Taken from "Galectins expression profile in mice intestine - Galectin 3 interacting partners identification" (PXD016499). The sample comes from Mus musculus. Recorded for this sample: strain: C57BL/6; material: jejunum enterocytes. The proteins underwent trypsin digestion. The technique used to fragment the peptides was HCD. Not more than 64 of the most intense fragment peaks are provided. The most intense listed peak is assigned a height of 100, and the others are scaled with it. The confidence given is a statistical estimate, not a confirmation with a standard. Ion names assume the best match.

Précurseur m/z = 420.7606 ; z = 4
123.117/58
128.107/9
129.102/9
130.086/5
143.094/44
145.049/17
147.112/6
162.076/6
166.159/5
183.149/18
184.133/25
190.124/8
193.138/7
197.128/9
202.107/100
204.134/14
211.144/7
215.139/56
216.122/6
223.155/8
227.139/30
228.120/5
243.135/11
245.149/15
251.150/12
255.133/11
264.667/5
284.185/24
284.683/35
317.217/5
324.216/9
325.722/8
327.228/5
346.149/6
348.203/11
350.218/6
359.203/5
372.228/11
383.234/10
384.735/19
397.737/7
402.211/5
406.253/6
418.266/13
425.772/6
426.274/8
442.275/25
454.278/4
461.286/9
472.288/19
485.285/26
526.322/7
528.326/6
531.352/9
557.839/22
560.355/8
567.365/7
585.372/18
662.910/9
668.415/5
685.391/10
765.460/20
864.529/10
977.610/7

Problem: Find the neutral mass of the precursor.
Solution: Taking the proton mass 1.00728 off the m/z and then multiplying by 4 gives 1679.013 Da.

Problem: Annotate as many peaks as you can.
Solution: y1 (147.112); y2 (204.134); y3 (317.217); y4 (418.266); y5 (531.352); y6 (668.415); y7 (765.460); y7++ (383.234); y8 (864.529); y9 (977.610); y10++ (557.839); y10+++ (372.228); y12++ (662.910); y12+++ (442.275); b2 (243.135); y1-H2O (129.102); y1-NH3 (130.086); a2 (215.139); internal-PIH (348.203); internal-HIV (350.218); internal-IPIH (461.286); internal-PIHIV (560.355)

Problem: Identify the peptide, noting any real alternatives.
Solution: IEIPIHIVPHITIGK [confident]

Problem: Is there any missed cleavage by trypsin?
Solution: Count: 0.

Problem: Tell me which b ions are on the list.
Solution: b2.